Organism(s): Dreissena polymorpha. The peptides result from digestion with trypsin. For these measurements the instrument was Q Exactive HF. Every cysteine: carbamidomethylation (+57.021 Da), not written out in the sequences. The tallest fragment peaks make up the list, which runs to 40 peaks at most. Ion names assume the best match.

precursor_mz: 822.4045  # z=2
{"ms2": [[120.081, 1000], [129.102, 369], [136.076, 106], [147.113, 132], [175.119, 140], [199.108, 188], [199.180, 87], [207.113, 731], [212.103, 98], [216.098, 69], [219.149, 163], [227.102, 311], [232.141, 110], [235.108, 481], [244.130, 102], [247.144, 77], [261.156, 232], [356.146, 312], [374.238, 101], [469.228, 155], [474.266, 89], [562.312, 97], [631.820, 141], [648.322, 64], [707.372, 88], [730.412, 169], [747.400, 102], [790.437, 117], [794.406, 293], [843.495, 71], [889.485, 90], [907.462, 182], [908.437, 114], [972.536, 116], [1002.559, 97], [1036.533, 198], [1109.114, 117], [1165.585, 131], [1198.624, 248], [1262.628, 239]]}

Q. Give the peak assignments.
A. 120.08 is F immonium | 129.10 is y1-18 | 147.11 is y1 | 199.11 is internal-PE-28 | 207.11 is a2 | 227.10 is internal-PE | 235.11 is b2 | 244.13 is y2-17 | 261.16 is y2 | 356.15 is internal-PEE | 374.24 is y3 | 469.23 is internal-PEEI | 631.82 is y11(2+) | 707.37 is y6 | 730.41 is y7-64 | 794.41 is y7 | 843.50 is y8-64 | 889.49 is y8-18 | 972.54 is y9-64 | 1036.53 is y9 | 1165.59 is y10 | 1198.62 is y11-64 | 1262.63 is y11

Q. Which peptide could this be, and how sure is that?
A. {"SFFPEEISSM[Oxidation]VLNK": 0.99}